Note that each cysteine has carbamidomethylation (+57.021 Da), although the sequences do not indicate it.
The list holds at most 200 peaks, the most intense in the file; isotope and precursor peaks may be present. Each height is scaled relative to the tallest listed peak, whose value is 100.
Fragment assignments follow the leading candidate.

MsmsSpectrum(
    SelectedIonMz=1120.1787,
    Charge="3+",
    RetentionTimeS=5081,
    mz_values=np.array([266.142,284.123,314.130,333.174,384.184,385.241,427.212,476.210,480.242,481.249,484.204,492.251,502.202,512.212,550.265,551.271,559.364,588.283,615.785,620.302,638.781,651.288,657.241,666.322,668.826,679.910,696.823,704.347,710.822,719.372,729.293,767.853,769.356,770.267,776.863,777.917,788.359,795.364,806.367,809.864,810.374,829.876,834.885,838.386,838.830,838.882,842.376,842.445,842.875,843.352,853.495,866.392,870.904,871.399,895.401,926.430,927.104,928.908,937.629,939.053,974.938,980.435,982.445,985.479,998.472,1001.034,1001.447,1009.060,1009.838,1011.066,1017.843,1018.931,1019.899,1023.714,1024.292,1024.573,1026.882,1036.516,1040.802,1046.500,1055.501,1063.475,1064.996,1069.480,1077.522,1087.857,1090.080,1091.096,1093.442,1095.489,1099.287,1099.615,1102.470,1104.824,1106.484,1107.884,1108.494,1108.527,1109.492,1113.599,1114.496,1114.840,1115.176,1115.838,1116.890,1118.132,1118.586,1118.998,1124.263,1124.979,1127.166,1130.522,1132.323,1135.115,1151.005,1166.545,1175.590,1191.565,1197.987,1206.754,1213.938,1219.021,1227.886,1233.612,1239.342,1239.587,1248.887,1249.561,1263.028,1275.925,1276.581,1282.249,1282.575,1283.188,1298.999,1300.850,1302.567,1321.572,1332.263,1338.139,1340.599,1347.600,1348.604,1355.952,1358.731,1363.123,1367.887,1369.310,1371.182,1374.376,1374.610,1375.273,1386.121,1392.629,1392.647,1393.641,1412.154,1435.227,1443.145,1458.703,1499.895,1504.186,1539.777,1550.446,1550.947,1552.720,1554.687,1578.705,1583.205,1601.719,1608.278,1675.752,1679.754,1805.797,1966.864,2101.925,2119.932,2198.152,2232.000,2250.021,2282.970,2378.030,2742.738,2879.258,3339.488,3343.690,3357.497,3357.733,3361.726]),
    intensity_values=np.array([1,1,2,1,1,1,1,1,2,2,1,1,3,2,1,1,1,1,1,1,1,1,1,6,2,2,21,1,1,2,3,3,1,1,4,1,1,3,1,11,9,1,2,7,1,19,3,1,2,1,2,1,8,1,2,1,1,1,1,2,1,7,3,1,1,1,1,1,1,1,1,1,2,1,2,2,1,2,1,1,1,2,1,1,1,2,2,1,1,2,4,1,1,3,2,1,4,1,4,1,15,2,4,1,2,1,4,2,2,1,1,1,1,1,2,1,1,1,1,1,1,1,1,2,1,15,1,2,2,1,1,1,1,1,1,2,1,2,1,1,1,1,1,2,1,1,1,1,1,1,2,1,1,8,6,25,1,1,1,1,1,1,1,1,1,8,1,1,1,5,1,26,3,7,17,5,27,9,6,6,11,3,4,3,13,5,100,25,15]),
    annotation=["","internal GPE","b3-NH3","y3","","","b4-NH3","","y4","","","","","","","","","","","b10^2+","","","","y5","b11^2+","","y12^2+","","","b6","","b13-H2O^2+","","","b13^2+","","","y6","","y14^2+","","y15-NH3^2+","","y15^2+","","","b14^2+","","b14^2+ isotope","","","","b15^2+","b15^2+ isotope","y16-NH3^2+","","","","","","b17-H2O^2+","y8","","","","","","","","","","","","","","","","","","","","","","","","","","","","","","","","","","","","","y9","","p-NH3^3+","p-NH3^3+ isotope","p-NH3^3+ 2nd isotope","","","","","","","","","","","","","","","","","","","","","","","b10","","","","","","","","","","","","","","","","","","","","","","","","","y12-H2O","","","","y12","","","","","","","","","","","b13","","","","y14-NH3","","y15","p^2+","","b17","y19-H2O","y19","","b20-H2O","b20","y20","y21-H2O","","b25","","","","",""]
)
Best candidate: KSDLFQEDLYPDTMGPEPSVEANEWFEGK
Certainty: 0.90
Alternative assignments: none close
Modifications: none
Calculated monoisotopic mass: 3357.5024 Da
Mass error: +3.5 ppm
Precursor neutral mass: 3357.514 Da
Residues the ladder does not order: K1-Q6, E7-L9, D12-T13, P16-E17, P18-V20, A22-N23, E27-K29

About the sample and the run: The protein sample was treated with trypsin for digestion. The spectra were recorded on timsTOF Pro.